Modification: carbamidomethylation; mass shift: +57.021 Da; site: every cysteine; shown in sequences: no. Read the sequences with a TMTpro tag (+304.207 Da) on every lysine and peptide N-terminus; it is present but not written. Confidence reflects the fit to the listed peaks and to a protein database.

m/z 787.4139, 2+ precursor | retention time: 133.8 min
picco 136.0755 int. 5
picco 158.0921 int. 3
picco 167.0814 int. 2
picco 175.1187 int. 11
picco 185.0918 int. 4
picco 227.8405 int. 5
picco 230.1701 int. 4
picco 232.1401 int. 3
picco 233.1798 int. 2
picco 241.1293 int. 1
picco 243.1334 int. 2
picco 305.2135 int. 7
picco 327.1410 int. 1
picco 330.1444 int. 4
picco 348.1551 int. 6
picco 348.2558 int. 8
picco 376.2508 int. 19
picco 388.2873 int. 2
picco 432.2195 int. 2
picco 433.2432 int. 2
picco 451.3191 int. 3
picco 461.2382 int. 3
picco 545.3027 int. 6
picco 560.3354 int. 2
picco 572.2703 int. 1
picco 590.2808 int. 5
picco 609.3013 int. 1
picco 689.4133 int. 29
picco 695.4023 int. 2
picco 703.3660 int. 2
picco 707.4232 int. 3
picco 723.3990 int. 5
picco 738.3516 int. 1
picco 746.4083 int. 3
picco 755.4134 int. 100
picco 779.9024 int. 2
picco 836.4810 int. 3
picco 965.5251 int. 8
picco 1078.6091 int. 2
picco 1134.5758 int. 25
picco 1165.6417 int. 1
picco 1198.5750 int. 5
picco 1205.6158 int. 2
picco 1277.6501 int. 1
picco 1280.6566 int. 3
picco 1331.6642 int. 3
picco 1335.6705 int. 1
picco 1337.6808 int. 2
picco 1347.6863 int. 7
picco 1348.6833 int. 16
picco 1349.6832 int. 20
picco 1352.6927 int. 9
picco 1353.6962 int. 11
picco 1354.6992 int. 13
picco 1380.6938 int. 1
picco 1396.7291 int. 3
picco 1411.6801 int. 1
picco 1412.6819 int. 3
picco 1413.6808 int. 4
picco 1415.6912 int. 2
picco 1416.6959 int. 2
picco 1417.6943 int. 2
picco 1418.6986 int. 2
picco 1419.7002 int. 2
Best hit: APSYLEISSM[Oxidation]R
Estimated confidence: very high
Modified residues: oxidation on M10 | Formula: C62[13C]7H113N15[15N]2O22S | Monoisotopic mass: 1572.8142 Da | Error: -0.6 ppm | Share of listed intensity explained: 52% | Bonds covered: 8 of 10 | Protein match: General transcription factor II-I (GTF2I, P78347) | Taxon: Homo sapiens | Neutral mass: 1572.813 Da | Order taken from the database: P2-S3, S9-M10
Identified fragments:
175.1187 → y1+
609.3013 → y5+
1198.5750 → y10+
376.2508 → b1+
560.3354 → b3+
723.3990 → b4+
836.4810 → b5+
965.5251 → b6+
1078.6091 → b7+
1165.6417 → b8+
158.0921 → y1-NH3+
432.2195 → y4-CH4SO+
545.3027 → y5-CH4SO+
1134.5758 → y10-CH4SO+
348.2558 → a1+
695.4023 → a4+
755.4134 → parent-CH4SO++
136.0755 → imm Y
305.2135 → tag ion

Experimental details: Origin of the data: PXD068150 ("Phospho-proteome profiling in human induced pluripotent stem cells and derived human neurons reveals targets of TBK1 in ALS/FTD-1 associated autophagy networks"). Sample source (organism): Homo sapiens. Sample details: method: TMTpro 18-plex, Orbitrap HCD MS2. Proteolysis was carried out with trypsin. MS/MS fragmentation: HCD.